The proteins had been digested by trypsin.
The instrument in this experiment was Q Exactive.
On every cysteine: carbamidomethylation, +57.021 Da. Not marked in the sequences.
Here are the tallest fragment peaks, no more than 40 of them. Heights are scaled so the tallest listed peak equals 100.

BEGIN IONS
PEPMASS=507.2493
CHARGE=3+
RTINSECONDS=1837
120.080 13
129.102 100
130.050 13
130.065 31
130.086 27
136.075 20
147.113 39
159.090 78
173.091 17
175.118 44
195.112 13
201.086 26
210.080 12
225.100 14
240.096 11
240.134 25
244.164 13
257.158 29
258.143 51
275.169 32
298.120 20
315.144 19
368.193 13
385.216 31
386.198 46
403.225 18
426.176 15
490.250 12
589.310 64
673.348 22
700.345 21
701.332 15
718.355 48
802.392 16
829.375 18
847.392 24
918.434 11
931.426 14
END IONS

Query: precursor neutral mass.
1518.726 Da. Working: subtract the proton mass 1.00728 from the m/z, then multiply by 3.

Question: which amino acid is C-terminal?
That is lysine (K).

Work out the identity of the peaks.
  129.102 b2 2+
  130.086 y1-NH3
  147.113 y1
  159.090 immonium W
  173.091 internal EA-CO
  201.086 internal EA
  257.158 y2-H2O
  258.143 y2-NH3
  275.169 y2
  315.144 internal WQ
  385.216 y3-H2O
  386.198 y3-NH3
  403.225 y3
  589.310 y4
  673.348 b6
  700.345 y5-H2O
  701.332 y5-NH3
  718.355 y5
  802.392 b7
  829.375 y6-H2O
  847.392 y6
  918.434 y7
  931.426 b8

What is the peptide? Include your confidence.
KKESEAEEWQQK - very high